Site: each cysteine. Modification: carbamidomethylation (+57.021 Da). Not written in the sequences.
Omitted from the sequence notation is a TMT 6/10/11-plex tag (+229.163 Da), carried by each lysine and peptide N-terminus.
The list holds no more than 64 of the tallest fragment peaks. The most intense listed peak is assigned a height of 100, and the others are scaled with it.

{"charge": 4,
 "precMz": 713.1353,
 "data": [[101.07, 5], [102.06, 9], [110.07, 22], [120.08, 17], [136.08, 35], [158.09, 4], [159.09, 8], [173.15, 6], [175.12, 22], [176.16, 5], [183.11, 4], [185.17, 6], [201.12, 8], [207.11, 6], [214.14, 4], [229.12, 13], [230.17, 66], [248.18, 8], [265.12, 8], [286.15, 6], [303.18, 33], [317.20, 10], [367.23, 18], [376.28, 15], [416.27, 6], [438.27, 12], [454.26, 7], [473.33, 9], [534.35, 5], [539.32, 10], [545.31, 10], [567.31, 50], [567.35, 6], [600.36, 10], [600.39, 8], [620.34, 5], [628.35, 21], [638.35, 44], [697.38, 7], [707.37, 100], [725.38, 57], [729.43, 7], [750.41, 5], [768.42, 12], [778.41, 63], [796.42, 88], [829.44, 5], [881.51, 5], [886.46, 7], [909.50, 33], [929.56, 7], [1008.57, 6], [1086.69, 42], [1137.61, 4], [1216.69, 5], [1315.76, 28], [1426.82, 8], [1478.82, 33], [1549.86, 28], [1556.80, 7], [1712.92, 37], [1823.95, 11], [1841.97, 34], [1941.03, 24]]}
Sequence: HAEASAIVEYAYNDKAILEQR
Reliability: firm, 99%
Other possibilities: none found
Mods: only the fixed ones
Calculated monoisotopic mass: 2848.5125 Da
Share of listed intensity explained: 82%
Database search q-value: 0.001
From protein: Pumilio homolog 3 (PUM3, Q15397)
Residues whose order the peaks leave open: N13-D14, A16-I17, L18-E19
Fragment assignments: y1 175.12 | y2 303.18 | y4 545.31 | y6 729.43 | y7 1086.69 | y9 1315.76 | y10 1478.82 | y11 1549.86 | y12 1712.92 | y13 1841.97 | y14 1941.03 | b1 367.23 | b2 438.27 | b3 567.31 | b4 638.35 | b5 725.38 | b6 796.42 | b7 909.50 | b8 1008.57 | b9 1137.61 | y1-NH3 158.09 | y2-NH3 286.15 | y13-H2O 1823.95 | b4-H2O 620.34 | b5-H2O 707.37 | b6-H2O 778.41 | a3 539.32 | a5 697.38 | a6 768.42 | a7 881.51 | internal VE-CO 201.12 | internal VE 229.12 | imm(Q) 101.07 | imm(E) 102.06 | imm(H) 110.07 | imm(Y) 136.08 | tag ion 230.17

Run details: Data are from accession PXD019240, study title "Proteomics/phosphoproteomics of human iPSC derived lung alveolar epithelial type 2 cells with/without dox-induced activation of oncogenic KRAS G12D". Organism: Homo sapiens. Sample conditions: strain: iPSC line with NKX2-1 GFP and SFTPC tdTomato reporters; material: iPSC-derived alveolar epithelial type 2 cells; genotype: doxycycline-inducible KRAS G12D in AAVS1; extract: whole proteome; tmt mix: doxycycline vs vehicle. Digestion of the proteins employed trypsin. The peptides were measured on Q Exactive HF-X. Note that fragments of known charge are reported as if singly charged.